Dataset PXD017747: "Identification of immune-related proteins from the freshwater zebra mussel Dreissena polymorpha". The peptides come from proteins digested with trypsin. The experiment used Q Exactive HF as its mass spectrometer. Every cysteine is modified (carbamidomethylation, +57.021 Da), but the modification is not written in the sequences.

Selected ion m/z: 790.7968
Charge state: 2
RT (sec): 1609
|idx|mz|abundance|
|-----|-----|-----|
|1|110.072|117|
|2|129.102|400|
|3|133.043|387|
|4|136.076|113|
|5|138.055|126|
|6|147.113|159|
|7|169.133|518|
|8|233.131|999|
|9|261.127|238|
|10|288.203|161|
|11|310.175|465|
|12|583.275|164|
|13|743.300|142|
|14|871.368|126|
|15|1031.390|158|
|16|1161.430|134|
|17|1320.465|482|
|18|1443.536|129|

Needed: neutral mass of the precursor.
By the relation M = (m/z − 1.00728) × 2, M is 1579.579 Da.

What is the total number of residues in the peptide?
Number of residues: 12.

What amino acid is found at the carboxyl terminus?
Lysine (K).

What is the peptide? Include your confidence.
M[+15.9949]LCECQCSGEYK (prob. 99%)

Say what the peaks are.
ion	m/z
y1-H2O	129.10
C(cam) immonium	133.04
Y immonium	136.08
y1	147.11
a2	233.13
b2	261.13
y2	310.18
y5	583.28
y6	743.30
y7	871.37
y8	1031.39
y10	1320.47

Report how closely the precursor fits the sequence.
Calc. m/z 790.7960, error +1.0 ppm.

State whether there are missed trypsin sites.
No missed cleavages.